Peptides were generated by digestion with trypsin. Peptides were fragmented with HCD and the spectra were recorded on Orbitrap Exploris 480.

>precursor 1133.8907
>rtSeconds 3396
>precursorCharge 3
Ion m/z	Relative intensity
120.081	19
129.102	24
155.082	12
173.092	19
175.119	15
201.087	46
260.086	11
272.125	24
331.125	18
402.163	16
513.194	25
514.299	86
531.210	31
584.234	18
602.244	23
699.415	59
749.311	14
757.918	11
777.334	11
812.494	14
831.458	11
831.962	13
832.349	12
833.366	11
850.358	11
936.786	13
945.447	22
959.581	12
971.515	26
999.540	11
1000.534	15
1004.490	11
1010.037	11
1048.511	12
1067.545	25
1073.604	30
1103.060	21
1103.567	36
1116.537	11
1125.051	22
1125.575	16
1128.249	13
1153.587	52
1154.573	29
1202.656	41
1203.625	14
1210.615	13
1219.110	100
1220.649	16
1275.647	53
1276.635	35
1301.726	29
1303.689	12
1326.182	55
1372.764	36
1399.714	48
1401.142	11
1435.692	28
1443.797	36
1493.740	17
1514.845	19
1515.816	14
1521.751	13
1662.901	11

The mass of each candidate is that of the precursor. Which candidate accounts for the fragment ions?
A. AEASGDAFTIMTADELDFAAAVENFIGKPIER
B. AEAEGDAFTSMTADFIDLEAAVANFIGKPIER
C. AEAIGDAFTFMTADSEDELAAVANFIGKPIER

A: AEASGDAFTIMTADELDFAAAVENFIGKPIER. Matched b and y ions: 27 for A, 10 for B and 8 for C.

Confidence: 0.99
Fragment matches:
y22++	1219.110
y4+	514.299
y6+	699.415
y24++	1326.182
y23++	1275.647
y21++	1153.587
y25++	1399.714
b2+	201.087
y10+	1202.656
y20++ isotope	1103.567
y13+	1443.797
y12+	1372.764
b6+	531.210
y9+	1073.604
y11+	1301.726
y19++	1067.545
b6-H2O+	513.194
b3+	272.125
b7+	602.244
b10-H2O+	945.447
y20++	1103.060
y14+	1514.845
immonium F	120.081
a2+	173.092
int ASGD	331.125
b7-H2O+	584.234
y1+	175.119
b8+	749.311
y7+	812.494
y15++ isotope	831.962
y8+	959.581
b9-H2O+	832.349
int SGD	260.086
b9+	850.358
y15++	831.458
y14++	757.918
y18++	1010.037